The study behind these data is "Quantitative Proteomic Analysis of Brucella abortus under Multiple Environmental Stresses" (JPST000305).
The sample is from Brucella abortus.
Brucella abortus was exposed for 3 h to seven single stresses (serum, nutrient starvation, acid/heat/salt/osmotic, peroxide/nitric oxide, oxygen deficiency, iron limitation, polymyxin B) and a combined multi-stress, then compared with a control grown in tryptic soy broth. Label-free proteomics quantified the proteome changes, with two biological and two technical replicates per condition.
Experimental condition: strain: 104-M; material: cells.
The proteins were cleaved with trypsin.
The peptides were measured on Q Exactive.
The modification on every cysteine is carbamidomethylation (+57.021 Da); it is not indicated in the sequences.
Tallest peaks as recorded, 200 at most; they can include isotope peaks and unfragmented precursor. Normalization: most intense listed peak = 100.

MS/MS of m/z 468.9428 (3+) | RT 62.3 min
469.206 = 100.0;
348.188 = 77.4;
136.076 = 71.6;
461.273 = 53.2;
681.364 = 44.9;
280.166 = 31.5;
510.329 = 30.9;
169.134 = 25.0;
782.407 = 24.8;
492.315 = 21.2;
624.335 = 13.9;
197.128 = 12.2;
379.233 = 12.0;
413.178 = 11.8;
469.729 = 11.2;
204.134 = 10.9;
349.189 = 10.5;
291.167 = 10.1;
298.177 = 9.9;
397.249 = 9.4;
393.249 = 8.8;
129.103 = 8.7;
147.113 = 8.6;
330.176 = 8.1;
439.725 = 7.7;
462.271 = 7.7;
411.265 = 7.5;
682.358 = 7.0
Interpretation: IPVTVLTGYLGSGK
Estimated probability: 99%
Alternative assignments: none close
Modified residues: none
Chemical formula: C65H109N15O19
Calculated monoisotopic mass: 1403.8024 Da
Mass error: +3.0 ppm
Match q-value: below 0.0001
Protein: Cobalamin synthesis protein/P47K family protein (BruAb2_0247, Q579K0)
Protein positions: 15-28
Protein's organism: Brucella abortus
Order taken from the database: I1-T4
Annotated peaks: 129.10: y1-H2O, 136.08: Imm-Y, 147.11: y1, 169.13: internal PV-CO, 197.13: internal PV, 204.13: y2, 280.17: internal PVT-H2O, 291.17: y3, 298.18: internal PVT, 330.18: y4-H2O, 348.19: y4, 349.19: y4 iso1, 393.25: b4-H2O, 397.25: internal PVTV, 411.27: b4, 461.27: y5, 492.32: b5-H2O, 510.33: b5, 624.34: y6, 681.36: y7, 782.41: y8